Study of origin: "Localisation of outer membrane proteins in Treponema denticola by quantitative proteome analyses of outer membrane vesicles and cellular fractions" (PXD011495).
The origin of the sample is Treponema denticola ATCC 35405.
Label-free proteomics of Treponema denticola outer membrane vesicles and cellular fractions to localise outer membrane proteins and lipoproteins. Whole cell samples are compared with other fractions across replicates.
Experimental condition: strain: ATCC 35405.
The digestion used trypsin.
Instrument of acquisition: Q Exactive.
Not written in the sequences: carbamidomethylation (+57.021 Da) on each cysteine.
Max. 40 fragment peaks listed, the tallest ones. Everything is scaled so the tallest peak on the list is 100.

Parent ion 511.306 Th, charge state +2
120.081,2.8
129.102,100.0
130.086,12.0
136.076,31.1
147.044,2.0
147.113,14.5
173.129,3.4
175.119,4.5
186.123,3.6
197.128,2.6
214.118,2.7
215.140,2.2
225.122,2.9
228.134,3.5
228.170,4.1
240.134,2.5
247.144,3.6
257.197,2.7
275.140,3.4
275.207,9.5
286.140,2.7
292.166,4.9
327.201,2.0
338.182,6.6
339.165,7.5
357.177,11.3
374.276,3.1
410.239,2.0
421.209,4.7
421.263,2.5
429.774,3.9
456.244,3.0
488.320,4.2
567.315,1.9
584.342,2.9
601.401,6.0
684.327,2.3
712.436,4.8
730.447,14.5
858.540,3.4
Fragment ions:
147.113 → y(1)
275.207 → y(2)
374.276 → y(3)
488.320 → y(4)
601.401 → y(5)
730.447 → y(6)
858.540 → y(7)
429.774 → y(7)^2+
292.166 → b(2)
421.209 → b(3)
129.102 → y(1)-H2O
130.086 → y(1)-NH3
257.197 → y(2)-H2O
712.436 → y(6)-H2O
421.263 → y(7)-NH3^2+
275.140 → b(2)-NH3
327.201 → INV internal
339.165 → EIN-H2O internal
357.177 → EIN internal
456.244 → EINV internal
136.076 → imm. Y
Best match: YKEINVKK
How sure: 99%
Formula: C47H80N12O13
Explained intensity: 81%
Bond coverage: 7 of 7
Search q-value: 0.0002
Protein match: Alpha-amylase family protein (TDE_0107, Q73RI1)
Position in protein: 437-444
Organism: Treponema denticola
Neutral mass: 1020.597 Da
Order taken from the database: none